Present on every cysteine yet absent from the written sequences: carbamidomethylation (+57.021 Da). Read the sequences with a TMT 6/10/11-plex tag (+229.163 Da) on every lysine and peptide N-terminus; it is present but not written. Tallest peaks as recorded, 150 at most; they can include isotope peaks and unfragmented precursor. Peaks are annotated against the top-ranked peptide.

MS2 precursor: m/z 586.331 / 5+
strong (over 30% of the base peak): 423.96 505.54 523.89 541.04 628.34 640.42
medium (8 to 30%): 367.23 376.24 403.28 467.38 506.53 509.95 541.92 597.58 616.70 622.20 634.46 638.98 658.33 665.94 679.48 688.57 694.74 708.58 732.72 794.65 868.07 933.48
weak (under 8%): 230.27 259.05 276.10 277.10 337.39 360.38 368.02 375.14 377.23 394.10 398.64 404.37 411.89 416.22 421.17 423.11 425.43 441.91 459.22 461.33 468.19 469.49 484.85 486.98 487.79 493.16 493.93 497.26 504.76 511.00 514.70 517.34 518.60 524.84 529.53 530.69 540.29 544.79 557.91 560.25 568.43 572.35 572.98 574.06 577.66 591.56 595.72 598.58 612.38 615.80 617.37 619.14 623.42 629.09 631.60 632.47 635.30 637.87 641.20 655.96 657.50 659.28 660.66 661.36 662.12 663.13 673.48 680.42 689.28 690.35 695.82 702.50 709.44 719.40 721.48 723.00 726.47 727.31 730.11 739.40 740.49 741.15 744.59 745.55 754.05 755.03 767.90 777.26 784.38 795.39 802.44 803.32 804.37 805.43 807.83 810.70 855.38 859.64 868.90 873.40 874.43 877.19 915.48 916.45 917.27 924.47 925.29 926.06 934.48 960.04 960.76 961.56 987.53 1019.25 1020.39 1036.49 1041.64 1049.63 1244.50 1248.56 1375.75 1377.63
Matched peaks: {"376.24": "y1+", "367.23": "y2++", "423.96": "y3++", "505.54": "y4++", "541.04": "y5++", "597.58": "y6++", "628.34": "y12+++", "665.94": "y13+++", "708.58": "y14+++", "658.33": "b4+", "805.43": "b5+", "403.28": "b5++", "933.48": "b6+", "467.38": "b6++", "523.89": "b7++", "688.57": "b10++", "924.47": "b14++", "960.04": "b15++", "1041.64": "b16++", "640.42": "b4-H2O+", "679.48": "b10-H2O++", "794.65": "b12-H2O++ or y16-H2O+++", "868.07": "b13++ or y11-H2O++", "377.23": "y1+ isotope", "659.28": "b4+ isotope", "934.48": "b6+ isotope"}
Hits:
#1 ADLEM[Oxidation]QIESLTEELAYLKK, 99%
Mods: oxidation on M5
Theoretical neutral mass: 2926.6182 Da
Explained intensity: 58%
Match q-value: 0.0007
Protein: Keratin, type I cytoskeletal 10 (KRT10, P13645)
Taxon: Homo sapiens
Order taken from the database: A1-E4, E8-L10, T11-E13

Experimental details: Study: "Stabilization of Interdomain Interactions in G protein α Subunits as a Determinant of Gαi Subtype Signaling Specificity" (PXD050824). Organism of origin: Homo sapiens. On-bead tryptic digestion of proximity-labeled proteins, TMT 11-plex labeling, high-pH reversed-phase fractionation into eight fractions; nanoLC C18 50 cm, Orbitrap Fusion with multinotch SPS-MS3 quantitation. Digest: trypsin. Spectra were acquired by CID fragmentation; the instrument was Orbitrap Fusion. Fragment masses are of low resolution, good to about 0.5 m/z.